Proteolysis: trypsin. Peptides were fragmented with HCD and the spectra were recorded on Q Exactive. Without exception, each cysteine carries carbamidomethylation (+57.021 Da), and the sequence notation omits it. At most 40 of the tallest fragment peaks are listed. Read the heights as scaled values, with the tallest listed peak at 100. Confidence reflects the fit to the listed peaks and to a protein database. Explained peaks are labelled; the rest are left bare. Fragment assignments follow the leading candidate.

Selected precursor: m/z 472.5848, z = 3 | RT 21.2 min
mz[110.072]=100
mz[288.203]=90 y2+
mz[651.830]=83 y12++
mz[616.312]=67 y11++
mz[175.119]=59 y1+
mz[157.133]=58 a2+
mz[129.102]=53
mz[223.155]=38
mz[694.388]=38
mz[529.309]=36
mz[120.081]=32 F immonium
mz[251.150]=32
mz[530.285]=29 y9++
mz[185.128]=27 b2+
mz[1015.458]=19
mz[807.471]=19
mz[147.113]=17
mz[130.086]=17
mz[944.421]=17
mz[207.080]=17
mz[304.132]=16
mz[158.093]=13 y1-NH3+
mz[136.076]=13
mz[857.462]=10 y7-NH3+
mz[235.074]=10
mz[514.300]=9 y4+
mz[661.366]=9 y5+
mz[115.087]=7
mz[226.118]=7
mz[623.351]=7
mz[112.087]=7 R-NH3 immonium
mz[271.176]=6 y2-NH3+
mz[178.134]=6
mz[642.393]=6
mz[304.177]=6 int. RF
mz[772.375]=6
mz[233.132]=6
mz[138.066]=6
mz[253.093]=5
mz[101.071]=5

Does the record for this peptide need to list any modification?
No, there is none to report.

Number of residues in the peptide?
13 residues.

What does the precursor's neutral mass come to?
1414.733 Da, found by subtracting 1.00728 from the m/z and multiplying the difference by 3.

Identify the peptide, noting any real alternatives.
#1 IAGDNAGRFPEIR (prob. 99%)

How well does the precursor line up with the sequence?
The error is +0.6 ppm, given a calculated m/z of 472.5845.

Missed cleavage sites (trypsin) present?
1 skipped, after R8.